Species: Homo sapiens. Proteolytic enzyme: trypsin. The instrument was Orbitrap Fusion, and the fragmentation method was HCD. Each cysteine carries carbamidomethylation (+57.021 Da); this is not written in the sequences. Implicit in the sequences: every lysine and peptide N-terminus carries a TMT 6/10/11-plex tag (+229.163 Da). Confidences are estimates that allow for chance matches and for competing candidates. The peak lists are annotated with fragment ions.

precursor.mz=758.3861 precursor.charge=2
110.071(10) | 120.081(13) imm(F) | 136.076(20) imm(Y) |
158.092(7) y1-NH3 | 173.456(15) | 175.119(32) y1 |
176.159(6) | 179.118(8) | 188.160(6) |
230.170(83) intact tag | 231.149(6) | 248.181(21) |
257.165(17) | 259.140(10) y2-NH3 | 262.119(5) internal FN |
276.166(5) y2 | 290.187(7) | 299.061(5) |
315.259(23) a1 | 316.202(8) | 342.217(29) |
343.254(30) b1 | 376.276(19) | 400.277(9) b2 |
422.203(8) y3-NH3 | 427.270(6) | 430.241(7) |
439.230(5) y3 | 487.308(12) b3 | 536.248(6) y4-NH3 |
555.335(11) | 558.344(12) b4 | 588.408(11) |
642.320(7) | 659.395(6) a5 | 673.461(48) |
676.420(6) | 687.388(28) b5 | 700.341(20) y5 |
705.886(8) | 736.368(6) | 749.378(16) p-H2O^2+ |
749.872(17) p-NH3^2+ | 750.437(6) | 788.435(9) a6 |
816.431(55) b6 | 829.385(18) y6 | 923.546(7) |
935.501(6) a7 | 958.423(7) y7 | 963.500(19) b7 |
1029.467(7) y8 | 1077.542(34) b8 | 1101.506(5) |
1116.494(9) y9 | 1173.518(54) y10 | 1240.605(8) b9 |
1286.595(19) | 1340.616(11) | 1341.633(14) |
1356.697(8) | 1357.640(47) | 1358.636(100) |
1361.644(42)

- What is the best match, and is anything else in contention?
  LGSAEEFNYTR, secure, 99%

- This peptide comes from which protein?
  Unconventional myosin-Vc (MYO5C, Q9NQX4), residues 277 to 287.

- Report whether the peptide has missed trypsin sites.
  Missed cleavages: none.

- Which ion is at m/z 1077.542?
  m/z 1077.542 is due to b8, that is, the first 8 residues (LGSAEEFN), charge 1+.

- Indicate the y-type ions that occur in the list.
  y1, y2, y3, y5, y6, y7, y8, y9 and y10.